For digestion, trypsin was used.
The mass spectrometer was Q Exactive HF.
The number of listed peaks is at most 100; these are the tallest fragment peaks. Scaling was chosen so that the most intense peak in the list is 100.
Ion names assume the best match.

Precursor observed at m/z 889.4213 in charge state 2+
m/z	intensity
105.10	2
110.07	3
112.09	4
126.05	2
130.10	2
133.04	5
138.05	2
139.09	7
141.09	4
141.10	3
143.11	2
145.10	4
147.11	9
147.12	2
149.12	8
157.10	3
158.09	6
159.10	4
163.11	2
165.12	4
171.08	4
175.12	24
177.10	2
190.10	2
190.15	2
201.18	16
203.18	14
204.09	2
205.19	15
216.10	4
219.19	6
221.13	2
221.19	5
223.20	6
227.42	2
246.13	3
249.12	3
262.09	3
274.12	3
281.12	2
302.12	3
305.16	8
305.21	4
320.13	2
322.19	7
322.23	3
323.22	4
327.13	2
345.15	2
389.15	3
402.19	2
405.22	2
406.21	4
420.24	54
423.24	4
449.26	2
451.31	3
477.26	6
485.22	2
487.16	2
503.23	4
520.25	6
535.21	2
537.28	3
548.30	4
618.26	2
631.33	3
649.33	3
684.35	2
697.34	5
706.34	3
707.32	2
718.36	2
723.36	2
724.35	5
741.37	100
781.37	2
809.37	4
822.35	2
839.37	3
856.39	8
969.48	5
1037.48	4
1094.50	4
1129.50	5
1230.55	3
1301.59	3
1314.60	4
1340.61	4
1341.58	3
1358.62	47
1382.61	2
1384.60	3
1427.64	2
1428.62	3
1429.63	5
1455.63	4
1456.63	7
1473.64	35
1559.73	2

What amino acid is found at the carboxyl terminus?
R = arginine.

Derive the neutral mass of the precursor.
It comes to 1776.828 Da, via (m/z − 1.00728) × 2.

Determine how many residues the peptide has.
The peptide is 13 residues long.

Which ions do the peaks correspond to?
112.09  imm(R-NH3)
133.04  imm(C(cam))
158.09  y1-NH3
175.12  y1
216.10  internal NT
221.13  internal TF-CO
246.13  internal C[Carbamidomethyl]I-CO
249.12  internal TF
262.09  internal TC[Carbamidomethyl]
274.12  internal C[Carbamidomethyl]I
305.16  y2-NH3
320.13  internal DGF
322.19  y2
389.15  internal C[Carbamidomethyl]ID
405.22  y3-H2O
406.21  y3-NH3
420.24  b1
423.24  y3
449.26  a2
477.26  b2
520.25  y4-NH3
537.28  y4
548.30  b3
631.33  b4-H2O
684.35  y5
723.36  y6-H2O
724.35  y6-NH3
741.37  y6
809.37  b5
839.37  y7-NH3
856.39  y7
969.48  y8
1037.48  b7
1094.50  b8
1129.50  y9
1230.55  y10
1301.59  y11
1340.61  y12-H2O
1341.58  y12-NH3
1358.62  y12

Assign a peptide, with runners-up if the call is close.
{"[iTRAQ8plex]-N[Deamidated]GATC[Carbamidomethyl]IDGFNTFR": "99%"}

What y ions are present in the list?
y1, y2, y3, y4, y5, y6, y7, y8, y9, y10, y11 and y12.

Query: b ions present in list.
b1, b2, b3, b5, b7 and b8.

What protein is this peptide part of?
Versican core protein (VCAN, A0A452G645), residues 3119 to 3131 (other genes whose proteins hold it: 1).